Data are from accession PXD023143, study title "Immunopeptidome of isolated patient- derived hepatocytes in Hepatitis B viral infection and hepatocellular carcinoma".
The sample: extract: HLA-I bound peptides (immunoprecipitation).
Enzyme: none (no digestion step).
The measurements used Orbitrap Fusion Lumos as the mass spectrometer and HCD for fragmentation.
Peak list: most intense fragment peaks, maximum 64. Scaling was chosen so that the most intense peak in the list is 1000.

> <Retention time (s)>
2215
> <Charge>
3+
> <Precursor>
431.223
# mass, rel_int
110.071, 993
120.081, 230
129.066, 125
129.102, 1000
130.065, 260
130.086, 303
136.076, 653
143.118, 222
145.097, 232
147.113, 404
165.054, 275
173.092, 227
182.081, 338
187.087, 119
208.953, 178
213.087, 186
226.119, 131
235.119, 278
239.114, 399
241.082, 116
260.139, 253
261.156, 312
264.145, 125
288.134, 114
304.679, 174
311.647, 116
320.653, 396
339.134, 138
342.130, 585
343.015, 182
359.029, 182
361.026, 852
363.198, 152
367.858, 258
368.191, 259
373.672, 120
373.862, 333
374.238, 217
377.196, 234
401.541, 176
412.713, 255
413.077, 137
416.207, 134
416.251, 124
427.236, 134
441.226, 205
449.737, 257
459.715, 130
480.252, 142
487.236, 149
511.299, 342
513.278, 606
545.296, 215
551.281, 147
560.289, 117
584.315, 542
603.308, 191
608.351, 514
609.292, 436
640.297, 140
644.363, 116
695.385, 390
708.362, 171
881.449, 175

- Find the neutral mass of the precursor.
  Evaluating 3 × (m/z − 1.00728) gives 1290.647 Da.

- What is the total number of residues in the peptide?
  11 residues long.

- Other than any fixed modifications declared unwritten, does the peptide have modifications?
  No modifications to list.

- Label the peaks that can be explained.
  y1: 147.113
y2: 261.156
y3: 374.238
y4: 511.299
y5: 608.351
y5 2+: 304.679
y6: 695.385
y9 2+: 560.289
y9 3+: 373.862
b2: 173.092
b8 2+: 459.715
y1-H2O: 129.102
y1-NH3: 130.086
y9-H2O 2+: 551.281
a2: 145.097
imm H: 110.071

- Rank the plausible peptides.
  ATHTWSPHLNK, probability 0.99